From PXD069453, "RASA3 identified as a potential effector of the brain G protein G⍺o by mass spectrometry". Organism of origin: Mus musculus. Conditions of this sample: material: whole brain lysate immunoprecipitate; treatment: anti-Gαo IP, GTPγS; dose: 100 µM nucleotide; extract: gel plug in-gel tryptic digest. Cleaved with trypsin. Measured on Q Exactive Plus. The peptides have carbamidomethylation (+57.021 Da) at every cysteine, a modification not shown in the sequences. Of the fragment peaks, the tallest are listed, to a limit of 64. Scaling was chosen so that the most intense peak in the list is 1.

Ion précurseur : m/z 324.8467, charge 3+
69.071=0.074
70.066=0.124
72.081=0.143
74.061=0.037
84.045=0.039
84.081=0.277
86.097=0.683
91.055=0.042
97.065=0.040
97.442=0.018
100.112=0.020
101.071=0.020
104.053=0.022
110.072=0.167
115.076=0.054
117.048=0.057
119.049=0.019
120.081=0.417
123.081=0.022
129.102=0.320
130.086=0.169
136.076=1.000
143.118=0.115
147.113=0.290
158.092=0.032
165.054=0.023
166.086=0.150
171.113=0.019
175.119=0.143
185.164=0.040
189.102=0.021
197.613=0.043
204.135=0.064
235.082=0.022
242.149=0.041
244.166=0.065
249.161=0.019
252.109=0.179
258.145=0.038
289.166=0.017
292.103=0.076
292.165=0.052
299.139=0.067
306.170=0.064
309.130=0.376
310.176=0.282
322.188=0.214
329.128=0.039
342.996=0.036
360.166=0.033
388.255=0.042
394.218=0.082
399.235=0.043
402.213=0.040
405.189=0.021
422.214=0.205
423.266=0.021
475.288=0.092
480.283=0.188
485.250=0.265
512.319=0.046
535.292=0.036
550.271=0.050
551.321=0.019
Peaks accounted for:
y1 +K 147.113
y1²⁺ 74.061
y2 +Y 310.176
y4 +GL 480.283
y5 +A 551.321
b2 +NH 252.109
b3 +G 309.130
b4 +I 422.214
b6 +AG 550.271
y1-H2O 129.102
y1-NH3 130.086
y2-H2O 292.165
b2-NH3 235.082
b3-NH3 292.103
b4-NH3 405.189
a4 394.218
internal GI-CO 143.118
internal GI 171.113
internal GIA 242.149
immonium K-NH3 84.081
immonium L/I 86.097
immonium H 110.072
immonium Y 136.076
Proposed peptide: NHGIAGLYK
Match confidence: very high, 99%
Modified residues: none
Chemical formula: C44H69N13O12
Monoisotopic mass: 971.5189 Da
Precursor mass error: -0.6 ppm
Bond coverage: 7 of 8
Protein match: Mitochondrial glutamate carrier 1 (Slc25a22, Q9D6M3)
Location: 180-188
Observed mass: 971.518 Da